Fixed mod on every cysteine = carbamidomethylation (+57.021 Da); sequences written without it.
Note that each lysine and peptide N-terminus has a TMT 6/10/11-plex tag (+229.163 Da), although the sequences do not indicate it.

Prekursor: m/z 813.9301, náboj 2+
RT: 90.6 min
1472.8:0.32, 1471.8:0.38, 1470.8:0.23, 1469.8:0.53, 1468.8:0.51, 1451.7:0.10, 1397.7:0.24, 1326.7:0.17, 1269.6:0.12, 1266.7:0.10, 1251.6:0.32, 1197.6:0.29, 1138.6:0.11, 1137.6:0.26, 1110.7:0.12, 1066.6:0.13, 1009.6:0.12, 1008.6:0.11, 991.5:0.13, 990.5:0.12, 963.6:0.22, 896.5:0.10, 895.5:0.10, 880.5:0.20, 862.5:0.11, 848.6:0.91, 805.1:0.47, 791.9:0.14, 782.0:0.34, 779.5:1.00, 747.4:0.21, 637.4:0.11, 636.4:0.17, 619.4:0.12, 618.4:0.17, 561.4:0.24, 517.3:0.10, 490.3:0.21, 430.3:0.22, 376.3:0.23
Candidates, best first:
  AESFDTWANK: firm
Error: +0.1 ppm
Explained intensity: 58%
Backbone bonds with an ion: 9 of 9
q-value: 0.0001
Neutral mass: 1625.846 Da
Residues whose order the peaks leave open: none
Peak identities:
1472.8:0.32 n/a, 1471.8:0.38 n/a, 1470.8:0.23 n/a, 1469.8:0.53 n/a, 1468.8:0.51 n/a, 1451.7:0.10 n/a, 1397.7:0.24 n/a, 1326.7:0.17 y(9), 1269.6:0.12 n/a, 1266.7:0.10 n/a, 1251.6:0.32 b(9), 1197.6:0.29 y(8), 1138.6:0.11 b(8) M+1, 1137.6:0.26 b(8), 1110.7:0.12 y(7), 1066.6:0.13 b(7), 1009.6:0.12 n/a, 1008.6:0.11 n/a, 991.5:0.13 n/a, 990.5:0.12 n/a, 963.6:0.22 y(6), 896.5:0.10 n/a, 895.5:0.10 n/a, 880.5:0.20 b(6), 862.5:0.11 b(6)-H2O, 848.6:0.91 y(5), 805.1:0.47 parent-H2O²⁺, 791.9:0.14 n/a, 782.0:0.34 n/a, 779.5:1.00 b(5), 747.4:0.21 y(4), 637.4:0.11 n/a, 636.4:0.17 a(4), 619.4:0.12 n/a, 618.4:0.17 n/a, 561.4:0.24 y(3), 517.3:0.10 b(3), 490.3:0.21 y(2), 430.3:0.22 b(2), 376.3:0.23 y(1)

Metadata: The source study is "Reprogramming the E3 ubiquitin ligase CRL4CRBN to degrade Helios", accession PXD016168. Organism of origin: Homo sapiens. Sample details: run type: fraction series; strain: Jurkat; material: cells; health: T-cell acute lymphoblastic leukemia cell line; time: 4 hours; tmt channels: vehicle (DMSO) x3, ALV1 1 µM, ALV2 1 µM; fraction: 8. Digestion: trypsin. Instrument and fragmentation method: Orbitrap Fusion Lumos, CID. The fragment scans are low resolution (about ±0.5 m/z).